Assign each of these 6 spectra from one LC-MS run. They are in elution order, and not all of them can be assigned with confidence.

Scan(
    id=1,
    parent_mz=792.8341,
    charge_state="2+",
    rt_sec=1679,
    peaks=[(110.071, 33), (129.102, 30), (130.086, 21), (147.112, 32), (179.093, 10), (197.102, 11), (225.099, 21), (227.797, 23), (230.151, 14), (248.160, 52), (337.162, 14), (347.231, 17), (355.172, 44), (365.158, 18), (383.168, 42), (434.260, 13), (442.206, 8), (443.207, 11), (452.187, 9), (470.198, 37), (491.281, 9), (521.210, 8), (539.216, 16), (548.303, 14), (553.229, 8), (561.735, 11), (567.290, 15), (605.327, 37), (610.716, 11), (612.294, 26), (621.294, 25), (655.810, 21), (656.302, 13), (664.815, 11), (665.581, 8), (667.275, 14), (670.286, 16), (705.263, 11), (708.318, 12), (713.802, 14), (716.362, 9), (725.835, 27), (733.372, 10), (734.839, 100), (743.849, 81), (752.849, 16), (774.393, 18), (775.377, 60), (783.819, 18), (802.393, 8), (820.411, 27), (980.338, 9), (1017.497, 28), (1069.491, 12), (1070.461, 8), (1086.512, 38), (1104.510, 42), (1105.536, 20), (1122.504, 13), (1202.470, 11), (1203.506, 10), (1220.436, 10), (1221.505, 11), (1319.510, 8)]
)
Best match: ASSHSS(ph)QSQGGGSVTK
Match confidence: 0.95
Share of listed intensity explained: 61%
Protein: Prelamin-A/C (Lmna, P48678)
Protein positions: 402-417
Fragment ions: 110.071 = immonium H, 129.102 = y1-H2O, 130.086 = y1-NH3, 147.112 = y1, 197.102 = int SH-CO, 225.099 = int SH, 230.151 = y2-H2O, 248.160 = y2, 347.231 = y3, 355.172 = a4, 365.158 = b4-H2O, 383.168 = b4, 434.260 = y4, 442.206 = a5, 452.187 = b5-H2O, 470.198 = b5, 491.281 = y5, 539.216 = b6-H3PO4, 548.303 = y6, 605.327 = y7, 610.716 = b13-H2O++, 621.294 = y13-H3PO4++, 664.815 = y14-H3PO4++, 667.275 = b7-H3PO4, 670.286 = y13++, 708.318 = y15-H3PO4++, 713.802 = y14++, 716.362 = y8-NH3, 733.372 = y8, 743.849 = p-H3PO4++, 783.819 = p-H2O++, 802.393 = y9-H2O, 820.411 = y9, 980.338 = b9, 1017.497 = y11-H3PO4, 1104.510 = y12-H3PO4, 1220.436 = b13-H2O, 1319.510 = b14-H2O

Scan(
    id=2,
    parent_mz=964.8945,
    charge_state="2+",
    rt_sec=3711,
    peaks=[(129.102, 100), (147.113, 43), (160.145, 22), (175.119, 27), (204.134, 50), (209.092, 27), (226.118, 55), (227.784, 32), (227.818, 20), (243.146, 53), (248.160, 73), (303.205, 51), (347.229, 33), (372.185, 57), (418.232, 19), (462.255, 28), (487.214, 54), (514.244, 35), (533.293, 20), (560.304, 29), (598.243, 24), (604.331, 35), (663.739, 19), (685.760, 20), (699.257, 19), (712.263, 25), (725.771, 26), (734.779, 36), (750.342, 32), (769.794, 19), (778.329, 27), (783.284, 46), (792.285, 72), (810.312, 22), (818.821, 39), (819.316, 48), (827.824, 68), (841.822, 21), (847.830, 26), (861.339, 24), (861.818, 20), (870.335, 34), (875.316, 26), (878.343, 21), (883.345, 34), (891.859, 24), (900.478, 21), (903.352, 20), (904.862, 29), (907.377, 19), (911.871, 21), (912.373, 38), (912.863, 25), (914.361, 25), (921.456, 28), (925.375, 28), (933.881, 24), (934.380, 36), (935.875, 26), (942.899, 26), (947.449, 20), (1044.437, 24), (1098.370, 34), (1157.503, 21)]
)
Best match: NKEDQYEHLDAADVTK with an iron(III) ion in place of three protons (+52.911 Da) (unlocalised)
Match confidence: 0.90
Protein: Heat shock 70 kDa protein 4 (Hspa4, Q61316)
Protein positions: 719-734
Fragment ions: 129.102 = y1-H2O, 147.113 = y1, 226.118 = b2-NH3, 243.146 = b2, 248.160 = y2, 347.229 = y3, 372.185 = b3, 462.255 = y4, 487.214 = b4, 533.293 = y5, 598.243 = b5-NH3, 604.331 = y6, 750.342 = a6, 778.329 = b6, 907.377 = b7, 1044.437 = b8

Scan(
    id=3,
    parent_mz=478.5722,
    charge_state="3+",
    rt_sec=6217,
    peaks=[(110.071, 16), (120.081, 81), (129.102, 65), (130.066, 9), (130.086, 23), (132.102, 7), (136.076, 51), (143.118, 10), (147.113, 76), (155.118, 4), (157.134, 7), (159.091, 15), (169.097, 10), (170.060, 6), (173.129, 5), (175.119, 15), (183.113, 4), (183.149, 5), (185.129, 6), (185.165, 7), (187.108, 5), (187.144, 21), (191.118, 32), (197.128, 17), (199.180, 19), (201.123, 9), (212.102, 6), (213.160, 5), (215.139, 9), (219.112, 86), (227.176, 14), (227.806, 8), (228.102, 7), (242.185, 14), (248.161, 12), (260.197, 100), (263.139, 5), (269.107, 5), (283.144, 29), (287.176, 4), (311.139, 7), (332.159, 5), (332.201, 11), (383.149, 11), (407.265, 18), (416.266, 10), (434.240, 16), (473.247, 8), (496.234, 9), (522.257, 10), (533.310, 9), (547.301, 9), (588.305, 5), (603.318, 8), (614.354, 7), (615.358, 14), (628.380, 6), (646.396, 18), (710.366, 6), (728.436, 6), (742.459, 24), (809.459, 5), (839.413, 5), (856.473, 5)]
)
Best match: MHNIVEYMLQR
Match confidence: 0.90
Share of listed intensity explained: 13%
Protein: Transportin-1 (Tnpo1, Q8BFY9)
Protein positions: 262-272
Fragment ions: 110.071 = immonium H, 136.076 = immonium Y, 175.119 = y1, 269.107 = b2, 383.149 = b3, 416.266 = y3, 496.234 = b4, 547.301 = y4, 710.366 = y5, 839.413 = y6

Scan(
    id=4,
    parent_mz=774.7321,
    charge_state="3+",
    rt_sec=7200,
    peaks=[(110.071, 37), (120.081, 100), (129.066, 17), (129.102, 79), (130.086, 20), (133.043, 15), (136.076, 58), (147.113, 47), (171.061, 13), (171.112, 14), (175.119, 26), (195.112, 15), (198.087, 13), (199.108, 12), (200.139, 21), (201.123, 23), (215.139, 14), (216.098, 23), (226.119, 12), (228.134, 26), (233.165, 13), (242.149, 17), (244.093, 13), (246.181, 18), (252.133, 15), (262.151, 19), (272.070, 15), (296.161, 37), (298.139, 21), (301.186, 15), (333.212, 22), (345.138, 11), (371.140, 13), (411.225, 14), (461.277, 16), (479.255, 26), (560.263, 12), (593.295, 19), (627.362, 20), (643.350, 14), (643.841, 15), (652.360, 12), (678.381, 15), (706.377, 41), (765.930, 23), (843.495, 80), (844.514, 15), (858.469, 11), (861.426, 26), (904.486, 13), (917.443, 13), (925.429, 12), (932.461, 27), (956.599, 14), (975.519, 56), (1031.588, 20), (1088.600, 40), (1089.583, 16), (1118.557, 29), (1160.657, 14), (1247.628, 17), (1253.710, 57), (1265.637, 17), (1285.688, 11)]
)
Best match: no reliable match

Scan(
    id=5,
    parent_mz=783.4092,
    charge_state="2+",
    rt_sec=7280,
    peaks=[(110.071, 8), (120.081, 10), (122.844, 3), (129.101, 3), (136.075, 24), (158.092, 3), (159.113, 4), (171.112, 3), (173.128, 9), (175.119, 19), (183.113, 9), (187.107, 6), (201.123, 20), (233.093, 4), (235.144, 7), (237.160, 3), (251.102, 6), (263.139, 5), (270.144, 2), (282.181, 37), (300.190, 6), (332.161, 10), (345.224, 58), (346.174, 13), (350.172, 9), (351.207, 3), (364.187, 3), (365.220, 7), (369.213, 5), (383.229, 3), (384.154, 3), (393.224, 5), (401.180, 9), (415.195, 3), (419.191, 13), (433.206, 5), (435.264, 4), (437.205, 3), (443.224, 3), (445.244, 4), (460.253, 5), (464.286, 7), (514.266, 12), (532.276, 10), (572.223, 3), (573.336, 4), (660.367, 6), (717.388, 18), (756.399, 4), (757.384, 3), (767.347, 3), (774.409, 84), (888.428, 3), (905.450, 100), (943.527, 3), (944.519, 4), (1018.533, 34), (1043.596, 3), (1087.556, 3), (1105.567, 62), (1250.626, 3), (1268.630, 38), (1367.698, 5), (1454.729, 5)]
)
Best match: unknown

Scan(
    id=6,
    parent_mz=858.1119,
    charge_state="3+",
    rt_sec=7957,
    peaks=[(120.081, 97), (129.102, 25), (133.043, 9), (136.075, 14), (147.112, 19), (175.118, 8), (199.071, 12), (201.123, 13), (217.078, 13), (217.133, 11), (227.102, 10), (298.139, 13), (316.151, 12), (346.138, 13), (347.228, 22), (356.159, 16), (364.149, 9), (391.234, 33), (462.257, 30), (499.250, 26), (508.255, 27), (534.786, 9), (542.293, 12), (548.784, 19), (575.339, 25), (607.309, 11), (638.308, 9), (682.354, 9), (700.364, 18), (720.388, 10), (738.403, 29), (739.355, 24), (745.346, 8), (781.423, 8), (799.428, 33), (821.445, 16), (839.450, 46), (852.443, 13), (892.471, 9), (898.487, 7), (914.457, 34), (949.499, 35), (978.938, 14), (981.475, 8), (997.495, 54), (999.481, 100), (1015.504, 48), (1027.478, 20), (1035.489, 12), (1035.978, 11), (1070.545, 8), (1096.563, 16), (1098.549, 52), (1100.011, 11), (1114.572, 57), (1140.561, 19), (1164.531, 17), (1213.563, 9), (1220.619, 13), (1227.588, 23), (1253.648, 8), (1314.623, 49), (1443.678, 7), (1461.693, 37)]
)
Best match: C(pyrocam)IVVEEGKEILVGDVGATITDPFK
Match confidence: 0.70
Fragment ions: 120.081 = immonium F, 129.102 = y1-H2O, 147.112 = y1, 356.159 = b3, 391.234 = y3, 607.309 = y5, 720.388 = y6, 821.445 = y7, 852.443 = p-NH3+++, 892.471 = y8, 949.499 = y9, 999.481 = a9, 1027.478 = b9, 1140.561 = b10, 1220.619 = y12, 1253.648 = b11

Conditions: The origin of the sample is Mus musculus. Proteins were cut into peptides with trypsin. Run on Orbitrap Exploris 480, fragmented with HCD.